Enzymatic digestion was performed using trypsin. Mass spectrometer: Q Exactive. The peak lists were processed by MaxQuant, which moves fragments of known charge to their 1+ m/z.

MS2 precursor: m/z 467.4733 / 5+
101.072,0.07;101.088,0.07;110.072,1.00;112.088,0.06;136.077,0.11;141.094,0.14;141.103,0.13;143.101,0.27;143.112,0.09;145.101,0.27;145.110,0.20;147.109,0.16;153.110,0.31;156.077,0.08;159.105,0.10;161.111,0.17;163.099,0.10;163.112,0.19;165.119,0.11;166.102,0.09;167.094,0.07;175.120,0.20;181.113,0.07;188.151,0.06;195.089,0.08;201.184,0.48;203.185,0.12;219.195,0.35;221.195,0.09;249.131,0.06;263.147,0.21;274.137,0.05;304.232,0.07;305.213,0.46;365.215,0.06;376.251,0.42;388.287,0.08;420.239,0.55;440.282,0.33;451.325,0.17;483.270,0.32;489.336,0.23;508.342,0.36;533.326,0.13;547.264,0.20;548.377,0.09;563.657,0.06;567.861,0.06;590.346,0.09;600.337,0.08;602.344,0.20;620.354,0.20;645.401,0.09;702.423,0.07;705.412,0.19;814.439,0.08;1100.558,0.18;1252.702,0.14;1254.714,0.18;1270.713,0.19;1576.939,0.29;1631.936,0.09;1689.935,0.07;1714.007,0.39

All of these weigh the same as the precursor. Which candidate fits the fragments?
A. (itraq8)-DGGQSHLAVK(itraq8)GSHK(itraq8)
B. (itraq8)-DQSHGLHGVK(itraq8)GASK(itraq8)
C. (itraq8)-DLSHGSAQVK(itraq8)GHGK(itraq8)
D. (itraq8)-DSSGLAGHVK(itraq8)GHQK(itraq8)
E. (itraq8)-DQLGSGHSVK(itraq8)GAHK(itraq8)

Pick C, (itraq8)-DLSHGSAQVK(itraq8)GHGK(itraq8). Ion types: b and y; matched: 2 for A, 2 for B, 14 for C, 2 for D and 2 for E.

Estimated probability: 99%
Annotated peaks: 110.07 is immonium H | 420.24 is b1 | 305.21 is cleaved tag | 1714.01 is y11 | 508.34 is y2 | 1576.94 is y10 | 602.34 is b3-H2O | 620.35 is b3 | 1100.56 is b8 | 451.33 is y1 | 533.33 is b2 | 1631.94 is b10 | 645.40 is y3 | 814.44 is b5 | 101.07 is immonium Q | 702.42 is y4 | 563.66 is b11(3+) | 567.86 is y5(2+)